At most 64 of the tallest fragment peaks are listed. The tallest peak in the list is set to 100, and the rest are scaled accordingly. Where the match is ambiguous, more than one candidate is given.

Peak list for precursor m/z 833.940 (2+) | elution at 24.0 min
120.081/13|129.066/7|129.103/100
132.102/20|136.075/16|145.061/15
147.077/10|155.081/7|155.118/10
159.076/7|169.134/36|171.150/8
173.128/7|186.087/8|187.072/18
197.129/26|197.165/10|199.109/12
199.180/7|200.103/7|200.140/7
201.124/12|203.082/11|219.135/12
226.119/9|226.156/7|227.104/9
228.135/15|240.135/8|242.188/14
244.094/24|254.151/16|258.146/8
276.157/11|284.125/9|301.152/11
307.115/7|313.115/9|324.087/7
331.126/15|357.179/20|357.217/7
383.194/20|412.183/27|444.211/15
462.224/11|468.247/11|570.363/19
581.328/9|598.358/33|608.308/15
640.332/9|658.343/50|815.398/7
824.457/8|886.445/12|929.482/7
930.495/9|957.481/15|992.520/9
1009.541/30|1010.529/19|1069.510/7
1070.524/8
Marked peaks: 132.10 = y1 +L, 219.14 = y2 +S, 276.16 = y3 +G, 462.22 = y5 +GE, 658.34 = y7 +PV, 1069.51 = y11, 242.19 = b2 +KL, 357.22 = b3 +D, 598.36 = b5 +QI, 824.46 = b7 +PE, 1009.54 = b9 +GQ, 201.12 = y2-H2O, 258.15 = y3-H2O, 444.21 = y5-H2O, 640.33 = y7-H2O, 468.25 = b4-NH3, 581.33 = b5-NH3, 992.52 = b9-NH3, 570.36 = a5, 244.09 = internal GEG, 254.15 = internal PVG, 284.13 = internal PEG, 331.13 = internal GEGS, 357.18 = internal LDQ, 383.19 = internal PVGE, 412.18 = internal PEGQ, 608.31 = internal PEGQPV
Best match: KLDQIPEGQPVGEGSL (99%)
Modifications: none | Elemental formula: C72H119N19O26 | Calculated mass: 1665.8574 Da | Cleavages seen: 9 of 15 | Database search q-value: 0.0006 | Source protein: Penicillin-binding protein 1A (mrcA, A0A0K2GID9) | Organism: Nitrospira moscoviensis | Observed mass: 1665.865 Da | Residues the ladder does not order: K1-L2, Q4-I5, P6-E7, G8-Q9, P10-V11, G12-E13

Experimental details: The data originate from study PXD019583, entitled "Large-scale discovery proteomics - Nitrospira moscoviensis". Derived from Nitrospira moscoviensis. Conditions of this sample: strain: M-1; genome: NZ_CP011801.1; material: cells; medium: NOB mineral salts medium with nitrite; setting: membrane bioreactor, steady state; extract: membrane protein fraction (DDM solubilised). The proteins underwent chymotrypsin digestion. Measurements were performed with Q Exactive as the instrument.